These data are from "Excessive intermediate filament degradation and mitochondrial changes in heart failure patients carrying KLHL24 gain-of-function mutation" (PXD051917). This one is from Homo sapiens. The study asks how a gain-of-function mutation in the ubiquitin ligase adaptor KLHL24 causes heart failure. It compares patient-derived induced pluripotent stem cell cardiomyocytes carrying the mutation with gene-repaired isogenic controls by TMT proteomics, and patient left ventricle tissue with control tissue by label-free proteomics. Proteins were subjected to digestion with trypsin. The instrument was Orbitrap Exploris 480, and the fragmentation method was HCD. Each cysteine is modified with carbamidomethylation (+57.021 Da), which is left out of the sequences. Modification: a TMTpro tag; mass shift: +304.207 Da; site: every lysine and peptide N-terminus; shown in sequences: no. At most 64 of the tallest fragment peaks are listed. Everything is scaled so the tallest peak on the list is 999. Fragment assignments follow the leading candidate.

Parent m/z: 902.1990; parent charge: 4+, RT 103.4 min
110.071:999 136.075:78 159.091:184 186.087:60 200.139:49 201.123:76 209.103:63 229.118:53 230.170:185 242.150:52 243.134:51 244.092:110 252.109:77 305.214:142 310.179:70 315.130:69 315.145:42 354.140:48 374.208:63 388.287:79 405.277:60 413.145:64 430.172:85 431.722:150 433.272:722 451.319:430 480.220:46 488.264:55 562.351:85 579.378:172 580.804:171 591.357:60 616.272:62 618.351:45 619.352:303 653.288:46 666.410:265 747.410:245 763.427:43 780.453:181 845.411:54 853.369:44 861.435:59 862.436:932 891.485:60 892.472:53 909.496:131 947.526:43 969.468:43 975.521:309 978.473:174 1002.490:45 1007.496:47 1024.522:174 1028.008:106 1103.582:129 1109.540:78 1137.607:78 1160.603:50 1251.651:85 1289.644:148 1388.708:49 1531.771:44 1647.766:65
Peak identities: y(1)+ +K 451.319, y(2)+ +Q 579.378, y(3)+ +S 666.410, y(4)+ +N 780.453, y(5)+ +E 909.496, y(6)+ +D 1024.522, y(7)+ +L 1137.607, y(8)+ +N 1251.651, y(9)+ +H 1388.708, y(14)++ 1002.490, b(1)+ +Q 433.272, b(2)+ +W 619.352, b(3)+ +Q 747.410, b(4)+ +D 862.436, b(5)+ +L 975.521, b(6)+ +Q 1103.582, b(7)+ +G 1160.603, b(8)+ +E 1289.644, b(10)+ +IE 1531.771, b(14)++ 978.473, b(15)++ +V 1028.008, b(16)++ +Y 1109.540, y(2)-NH3+ 562.351, y(4)-NH3+ 763.427, y(5)-H2O+ 891.485, y(5)-NH3+ 892.472, y(6)-NH3+ 1007.496, b(4)-NH3+ 845.411, b(14)-H2O++ 969.468, a(1)+ 405.277, a(2)+ 591.357, a(5)+ 947.526, int(QG) 186.087, int(DL-CO) 201.123, int(AH) 209.103, int(DL) 229.118, int(LQ) 242.150, int(EI) 243.134, int(QD) 244.092, int(HN) 252.109, int(QGE) 315.130, int(WQ) 315.145, int(HTD) 354.140, int(WQD) 430.172, int(HNLD) 480.220, imm. H 110.071, imm. Y 136.075, imm. W 159.091, cleaved tag 305.214
Interpretation: QWQDLQGEIEAHTDVYHNLDENSQK [0.99]
Mass error: -0.3 ppm | Explained intensity: 86% | Bond coverage: 21 of 24 | Order not shown by the fragments: I9-E10, H12-D14